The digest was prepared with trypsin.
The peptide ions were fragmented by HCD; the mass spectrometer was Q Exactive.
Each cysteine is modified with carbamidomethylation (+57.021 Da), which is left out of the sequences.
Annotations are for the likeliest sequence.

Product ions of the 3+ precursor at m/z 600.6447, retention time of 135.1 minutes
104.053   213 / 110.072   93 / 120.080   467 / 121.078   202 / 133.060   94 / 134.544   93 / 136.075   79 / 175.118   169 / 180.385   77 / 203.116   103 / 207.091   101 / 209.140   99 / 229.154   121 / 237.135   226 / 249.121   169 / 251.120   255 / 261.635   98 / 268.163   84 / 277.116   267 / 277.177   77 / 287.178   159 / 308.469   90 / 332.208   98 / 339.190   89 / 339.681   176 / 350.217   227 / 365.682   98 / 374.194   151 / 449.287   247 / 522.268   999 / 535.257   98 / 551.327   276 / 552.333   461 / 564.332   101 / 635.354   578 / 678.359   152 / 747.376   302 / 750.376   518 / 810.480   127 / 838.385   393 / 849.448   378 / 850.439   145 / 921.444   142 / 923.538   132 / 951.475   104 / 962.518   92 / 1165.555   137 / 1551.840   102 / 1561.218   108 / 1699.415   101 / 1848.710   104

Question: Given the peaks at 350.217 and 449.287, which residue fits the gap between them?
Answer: Here the gap is 99.070, a match for valine (V) with its residue mass of 99.068.

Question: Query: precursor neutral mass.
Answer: By the relation M = (m/z − 1.00728) × 3, M is 1798.912 Da.

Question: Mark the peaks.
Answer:
| m/z | ion |
|---|---|
| 175.118 | y1 +R |
| 522.268 | y4 +PSY |
| 261.635 | y4++ |
| 635.354 | y5 +I |
| 750.376 | y6 +D |
| 849.448 | y7 +V |
| 962.518 | y8 +I |
| 237.135 | b2 +HV |
| 350.217 | b3 +L |
| 449.287 | b4 +V |
| 678.359 | b6 +ND |
| 339.681 | b6++ |
| 838.385 | b7 +C |
| 951.475 | b8 +I |
| 1165.555 | b10 +VD |
| 332.208 | b3-H2O |
| 209.140 | a2 |
| 110.072 | imm H |
| 136.075 | imm Y |

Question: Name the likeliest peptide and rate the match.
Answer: HVLVNDCIVDIPSYR (confidence 0.99)

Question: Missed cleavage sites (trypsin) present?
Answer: Missed cleavages: none.

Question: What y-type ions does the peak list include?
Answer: y1, y4, y5, y6, y7 and y8.

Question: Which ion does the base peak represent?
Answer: Peak m/z 522.268 -> y4: the last 4 residues (PSYR), charge 1+.